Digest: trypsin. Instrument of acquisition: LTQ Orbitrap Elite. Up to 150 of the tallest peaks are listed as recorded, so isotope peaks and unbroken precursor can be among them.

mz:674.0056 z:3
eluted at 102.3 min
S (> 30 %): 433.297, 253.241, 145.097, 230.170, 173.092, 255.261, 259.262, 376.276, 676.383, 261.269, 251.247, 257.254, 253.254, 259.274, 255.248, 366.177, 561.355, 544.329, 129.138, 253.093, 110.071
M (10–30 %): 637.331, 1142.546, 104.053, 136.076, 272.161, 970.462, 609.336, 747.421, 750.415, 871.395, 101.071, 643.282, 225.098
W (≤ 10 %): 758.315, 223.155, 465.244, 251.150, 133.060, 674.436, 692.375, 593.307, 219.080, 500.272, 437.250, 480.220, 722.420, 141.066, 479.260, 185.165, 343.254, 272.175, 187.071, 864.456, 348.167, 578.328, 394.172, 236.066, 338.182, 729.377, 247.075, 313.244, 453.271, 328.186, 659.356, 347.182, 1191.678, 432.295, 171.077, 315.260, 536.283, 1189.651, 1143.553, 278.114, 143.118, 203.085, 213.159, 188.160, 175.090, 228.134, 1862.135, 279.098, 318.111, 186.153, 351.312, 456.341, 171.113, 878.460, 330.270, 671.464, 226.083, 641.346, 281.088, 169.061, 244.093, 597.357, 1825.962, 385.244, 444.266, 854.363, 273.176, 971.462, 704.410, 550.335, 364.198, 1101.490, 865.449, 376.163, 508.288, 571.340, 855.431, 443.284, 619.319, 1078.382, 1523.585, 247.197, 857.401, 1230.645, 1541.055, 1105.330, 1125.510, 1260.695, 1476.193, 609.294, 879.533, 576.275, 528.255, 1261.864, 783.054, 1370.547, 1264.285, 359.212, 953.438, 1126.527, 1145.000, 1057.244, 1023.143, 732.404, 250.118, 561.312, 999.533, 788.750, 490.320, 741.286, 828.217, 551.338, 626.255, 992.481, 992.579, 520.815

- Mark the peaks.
  376.276 → y(1) +K[TMT6plex]
433.297 → y(2) +G
561.355 → y(3) +Q
676.383 → y(4) +D
747.421 → y(5) +A
878.460 → y(6) +M
173.092 → b(2) +TA
272.161 → b(3) +V
385.244 → b(4) +I
500.272 → b(5) +D
637.331 → b(6) +H
750.415 → b(7) +L
864.456 → b(8) +N
1142.546 → b(10) +YD
544.329 → y(3)-NH3
659.356 → y(4)-NH3
619.319 → b(6)-H2O
732.404 → b(7)-H2O
145.097 → a(2)
609.336 → a(6)
722.420 → a(7)
318.111 → internal DMA
328.186 → internal VID
366.177 → internal IDH
465.244 → internal VIDH
479.260 → internal IDHL
480.220 → internal DHLN
528.255 → internal HLNY
101.071 → Imm-Q
104.053 → Imm-M
110.071 → Imm-H
136.076 → Imm-Y
230.170 → tag ion
129.138 → tag reporter
1143.553 → b(10) 13C

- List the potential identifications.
  1. TAVIDHLNYDMADQGK[TMT6plex]: high, 99%